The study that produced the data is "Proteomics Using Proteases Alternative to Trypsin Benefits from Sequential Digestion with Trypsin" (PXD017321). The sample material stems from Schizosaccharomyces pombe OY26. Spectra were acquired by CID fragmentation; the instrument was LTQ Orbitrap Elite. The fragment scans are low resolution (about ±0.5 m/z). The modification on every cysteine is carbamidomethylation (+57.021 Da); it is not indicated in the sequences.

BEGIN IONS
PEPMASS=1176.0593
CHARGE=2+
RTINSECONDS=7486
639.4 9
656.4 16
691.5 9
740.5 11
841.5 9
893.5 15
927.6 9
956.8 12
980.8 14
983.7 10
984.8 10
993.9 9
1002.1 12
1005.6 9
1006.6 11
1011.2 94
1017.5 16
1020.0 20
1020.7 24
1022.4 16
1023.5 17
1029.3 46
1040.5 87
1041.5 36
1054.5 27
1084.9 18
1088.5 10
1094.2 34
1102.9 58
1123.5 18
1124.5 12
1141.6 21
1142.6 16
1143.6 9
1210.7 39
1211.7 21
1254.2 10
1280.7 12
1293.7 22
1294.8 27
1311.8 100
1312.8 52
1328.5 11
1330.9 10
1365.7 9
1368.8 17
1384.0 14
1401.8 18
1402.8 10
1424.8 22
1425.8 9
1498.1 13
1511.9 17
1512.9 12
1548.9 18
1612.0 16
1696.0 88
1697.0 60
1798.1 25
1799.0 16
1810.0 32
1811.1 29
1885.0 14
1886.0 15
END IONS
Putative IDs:
1. DESPINPSSITGLGKDWSTAFE, 0.99
Mods: none
Molecular formula: C103H155N25O38
Mass error: +3.2 ppm
Matched intensity: 62%
Source protein: Multifunctional protein ura1 (ura1, Q09794)
Location: 202-223
Organism: Schizosaccharomyces pombe
Precursor neutral mass: 2350.104 Da
Stretches of unproven order: D1-I5, P7-S8, G12-G14, K15-D16, T19-A20
Peak assignments:
ion	m/z
b6-NH3	639.4
b6	656.4
y6	740.5
b9	927.6
y8	983.7
b10-NH3 or y9-NH3	1023.5
b20++	1029.3
y9 or b10	1040.5
b21++	1102.9
b11	1141.6
b11 iso1	1142.6
y11	1210.7
y11 iso1	1211.7
b13-H2O or y12-H2O	1293.7
b13-NH3 or y12-NH3	1294.8
y12	1311.8
y12 iso1	1312.8
b14	1368.8
y13	1424.8
y13 iso1	1425.8
y14	1511.9
y14 iso1	1512.9
b16	1612.0
y16	1696.0
y16 iso1	1697.0
b17	1798.1
b17 iso1	1799.0
y17	1810.0
y17 iso1	1811.1
b18	1885.0
b18 iso1	1886.0